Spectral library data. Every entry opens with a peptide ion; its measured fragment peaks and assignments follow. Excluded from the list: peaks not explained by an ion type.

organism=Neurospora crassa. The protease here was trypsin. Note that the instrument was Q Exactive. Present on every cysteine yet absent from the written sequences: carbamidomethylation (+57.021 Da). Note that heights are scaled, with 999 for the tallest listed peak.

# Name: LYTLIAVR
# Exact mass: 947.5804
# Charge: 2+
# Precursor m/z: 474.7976
mass/charge	Relative intensity	annotation
112.088	24	imm R-NH3
136.076	999	imm Y
143.118	46	internal-AV-CO
157.133	13	internal-IA-CO
158.093	98	y1-NH3
171.113	25	internal-AV
175.119	396	y1
185.129	27	internal-IA
187.144	112	internal-TL-CO
197.129	87	internal-TL-H2O
199.181	21	internal-LI-CO
215.139	99	internal-TL
227.176	18	internal-LI
247.108	18	internal-YT-H2O
249.160	516	a2
257.161	60	y2-NH3
265.119	29	internal-YT
274.187	29	y2
277.156	113	b2
284.198	15	internal-IAV
298.214	12	internal-LIA
328.198	83	y3-NH3
345.225	138	y3
360.193	104	b3-H2O
378.203	54	b3
399.260	50	internal-TLIA
409.250	28	y7-H2O^2+
458.310	302	y4
571.395	227	y5
672.442	734	y6
817.497	97	y7-H2O
818.487	22	y7-NH3
835.505	138	y7
Assignment confidence: near certain

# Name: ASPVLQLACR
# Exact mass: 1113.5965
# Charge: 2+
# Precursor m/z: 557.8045
mass/charge	Relative intensity	annotation
101.072	193	imm Q
112.088	118	imm R-NH3
131.082	92	a2
133.044	302	imm C(cam)
158.092	159	y1-NH3
159.077	95	b2
175.120	999	y1
228.136	63	a3
238.119	111	b3-H2O
256.131	63	b3
406.187	121	y3
519.273	247	y4
630.306	97	y5-NH3
647.330	355	y5
760.415	754	y6
859.485	193	y7
956.534	160	y8
Assignment confidence: near certain